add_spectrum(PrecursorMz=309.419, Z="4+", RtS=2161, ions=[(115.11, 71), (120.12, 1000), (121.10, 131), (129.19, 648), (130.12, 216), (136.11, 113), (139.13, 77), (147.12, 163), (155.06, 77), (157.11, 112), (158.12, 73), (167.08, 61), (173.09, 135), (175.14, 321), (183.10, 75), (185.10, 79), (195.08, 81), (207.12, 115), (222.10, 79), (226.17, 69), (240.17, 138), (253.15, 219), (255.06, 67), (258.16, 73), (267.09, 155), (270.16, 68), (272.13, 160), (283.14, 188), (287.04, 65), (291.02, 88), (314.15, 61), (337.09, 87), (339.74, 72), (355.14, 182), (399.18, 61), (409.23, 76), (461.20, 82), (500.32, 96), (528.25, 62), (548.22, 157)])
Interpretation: EKDPSLSFRR (0.90)
Modifications: none | Monoisotopic mass: 1233.6466 Da | Cleavages seen: 4 of 9 | From protein: Succinate dehydrogenase iron-sulfur subunit (sdhB, P07014) | Measured neutral mass: 1233.647 Da
Fragment annotation:
120.12: immonium F
157.11: y1-H2O
175.14: y1
258.16: b2
283.14: y4++
314.15: y2-NH3
339.74: y5++
355.14: b3-H2O
461.20: y3-NH3
548.22: y4-NH3

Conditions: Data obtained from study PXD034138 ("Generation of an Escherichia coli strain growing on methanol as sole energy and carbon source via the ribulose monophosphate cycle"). Biological source: Escherichia coli. Recorded for this sample: material: cells. Enzyme: trypsin. The experiment used Orbitrap Fusion Lumos as its mass spectrometer. MS2 resolution: low (0.5 m/z tolerance).